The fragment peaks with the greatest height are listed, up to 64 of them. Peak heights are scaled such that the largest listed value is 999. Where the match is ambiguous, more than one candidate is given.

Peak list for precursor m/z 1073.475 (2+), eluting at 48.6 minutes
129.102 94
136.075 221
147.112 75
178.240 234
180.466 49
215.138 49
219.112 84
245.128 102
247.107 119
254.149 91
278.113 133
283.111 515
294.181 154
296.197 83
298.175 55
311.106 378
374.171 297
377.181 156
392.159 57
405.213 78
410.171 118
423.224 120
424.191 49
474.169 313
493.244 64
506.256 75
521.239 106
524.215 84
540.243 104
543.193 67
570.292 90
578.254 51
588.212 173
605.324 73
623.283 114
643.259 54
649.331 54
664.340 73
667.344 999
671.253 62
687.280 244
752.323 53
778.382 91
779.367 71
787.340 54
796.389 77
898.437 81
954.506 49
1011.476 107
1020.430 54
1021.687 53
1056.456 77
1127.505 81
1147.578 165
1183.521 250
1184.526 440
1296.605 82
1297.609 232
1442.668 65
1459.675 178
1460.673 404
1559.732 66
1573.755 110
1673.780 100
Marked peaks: 147.112 -> y1 +K | 294.181 -> y2 +F | 423.224 -> y3 +E | 570.292 -> y4 +F | 667.344 -> y5 +P | 796.389 -> y6 +E | 1011.476 -> y8 +NT | 1183.521 -> y10 +GD | 1296.605 -> y11 +I | 1459.675 -> y12 +Y | 311.106 -> b2 +M(+15.99)Y | 474.169 -> b3 +Y | 588.212 -> b4 +N | 687.280 -> b5 +V | 129.102 -> y1-H2O | 405.213 -> y3-H2O | 649.331 -> y5-H2O | 778.382 -> y6-H2O | 779.367 -> y6-NH3 | 247.107 -> b2-CH4SO | 410.171 -> b3-CH4SO | 524.215 -> b4-CH4SO | 623.283 -> b5-CH4SO | 283.111 -> a2 | 245.128 -> internal PF | 278.113 -> internal YN | 374.171 -> internal EPF | 377.181 -> internal YNV | 521.239 -> internal PFEF | 540.243 -> internal YYNV | 136.075 -> imm. Y
Proposed peptides:
1. M(+15.99)YYNVYIGDNTEPFEFK (confidence 99%)
Modified residues: oxidation on M1
Elemental formula: C100H136N20O31S
Calculated mass: 2144.9401 Da
Intensity explained: 63%
Bonds covered: 13 of 16
Neutral mass: 2144.935 Da

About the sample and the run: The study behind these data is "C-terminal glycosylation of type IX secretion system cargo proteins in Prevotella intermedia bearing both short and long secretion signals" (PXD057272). Derived from Prevotella intermedia ATCC 25611 = DSM 20706. Sample details: strain: ATCC 25611; medium: brain-heart infusion and tryptic soy broth with hemin, vitamin K and cysteine; time: 24 h growth. Cleavage enzyme: trypsin. Instrument: Orbitrap Fusion Lumos; fragmentation: HCD.